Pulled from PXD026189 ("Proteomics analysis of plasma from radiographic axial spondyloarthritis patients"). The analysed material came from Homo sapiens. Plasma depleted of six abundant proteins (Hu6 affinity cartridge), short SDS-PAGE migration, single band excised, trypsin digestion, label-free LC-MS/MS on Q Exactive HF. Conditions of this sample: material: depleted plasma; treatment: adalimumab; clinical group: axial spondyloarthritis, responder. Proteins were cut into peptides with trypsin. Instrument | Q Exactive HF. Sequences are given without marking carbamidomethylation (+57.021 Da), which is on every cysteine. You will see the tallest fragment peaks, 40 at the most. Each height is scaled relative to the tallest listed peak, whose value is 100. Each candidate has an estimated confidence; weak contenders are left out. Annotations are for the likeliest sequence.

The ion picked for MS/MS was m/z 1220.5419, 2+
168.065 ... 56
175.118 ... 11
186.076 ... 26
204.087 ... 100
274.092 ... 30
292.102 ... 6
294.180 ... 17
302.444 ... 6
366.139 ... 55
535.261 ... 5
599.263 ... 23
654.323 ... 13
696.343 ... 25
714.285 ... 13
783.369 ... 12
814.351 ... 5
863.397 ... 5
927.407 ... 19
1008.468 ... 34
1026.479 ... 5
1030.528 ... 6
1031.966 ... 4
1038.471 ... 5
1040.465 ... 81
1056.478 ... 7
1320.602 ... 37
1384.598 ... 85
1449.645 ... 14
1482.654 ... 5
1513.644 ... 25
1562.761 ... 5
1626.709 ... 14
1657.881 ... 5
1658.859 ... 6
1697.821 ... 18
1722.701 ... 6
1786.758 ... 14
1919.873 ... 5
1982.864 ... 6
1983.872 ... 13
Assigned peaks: 175.118 is y1, 294.180 is PPV internal, 535.261 is y4-CH4SO, 599.263 is y4, 654.323 is b6, 714.285 is y5, 814.351 is b7, 863.397 is y7-CH4SO, 927.407 is y7, 1008.468 is y8-H2O, 1026.479 is y8, 1031.966 is y17-NH3²⁺, 1038.471 is b9-H2O, 1040.465 is y17²⁺, 1056.478 is b9, 1320.602 is y11-CH4SO, 1384.598 is y11, 1449.645 is y12-CH4SO, 1513.644 is y12, 1626.709 is y13, 1786.758 is y14, 1982.864 is y16, 1983.872 is y16 M+1
First choice: WSSPPVCLEPCTVNVDYM(ox)NR
Posterior probability: 0.99
Modifications: oxidation on M18
Mass error: +1.4 ppm
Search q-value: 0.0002
Protein: Coagulation factor XIII B chain (F13B, P05160)
Location: 444-463
Organism: Homo sapiens
Observed mass: 2439.069 Da
Residues the ladder does not order: W1-S3, P5-V6, P10-T12, N14-V15, Y17-N19